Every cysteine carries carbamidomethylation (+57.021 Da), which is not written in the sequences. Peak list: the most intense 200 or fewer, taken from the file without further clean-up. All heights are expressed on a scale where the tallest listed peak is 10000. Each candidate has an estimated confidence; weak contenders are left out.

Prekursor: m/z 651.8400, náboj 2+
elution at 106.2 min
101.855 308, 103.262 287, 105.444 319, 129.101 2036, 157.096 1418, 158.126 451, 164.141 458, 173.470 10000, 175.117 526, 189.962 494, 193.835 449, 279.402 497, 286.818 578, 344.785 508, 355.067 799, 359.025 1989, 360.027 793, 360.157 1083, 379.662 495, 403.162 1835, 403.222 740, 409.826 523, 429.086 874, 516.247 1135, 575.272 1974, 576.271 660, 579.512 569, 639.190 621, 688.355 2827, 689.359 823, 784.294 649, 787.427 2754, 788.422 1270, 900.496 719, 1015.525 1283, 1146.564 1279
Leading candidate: (+43.01)-IMDIVIGDIDR
Confidence in the match: 90%
Monoisotopic mass: 1301.6649 Da
Mass error: +0.4 ppm
Explained intensity: 48%
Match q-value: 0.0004
Peak assignments: a1 129.101; b1 157.096; y1 175.117; int. MDI 360.157; b3 403.162; y3 403.222; b4 516.247; y5 575.272; y5 isotope 576.271; y6 688.355; y6 isotope 689.359; y7 787.427; y8 900.496; y9 1015.525; y10 1146.564

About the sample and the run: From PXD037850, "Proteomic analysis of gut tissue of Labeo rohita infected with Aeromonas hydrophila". Sample from Labeo rohita. Conditions of this sample: material: intestine tissue; treatment: vehicle (PBS injection); time: 48 hours post infection. Proteins were proteolysed with trypsin. Setup: Orbitrap Fusion, HCD.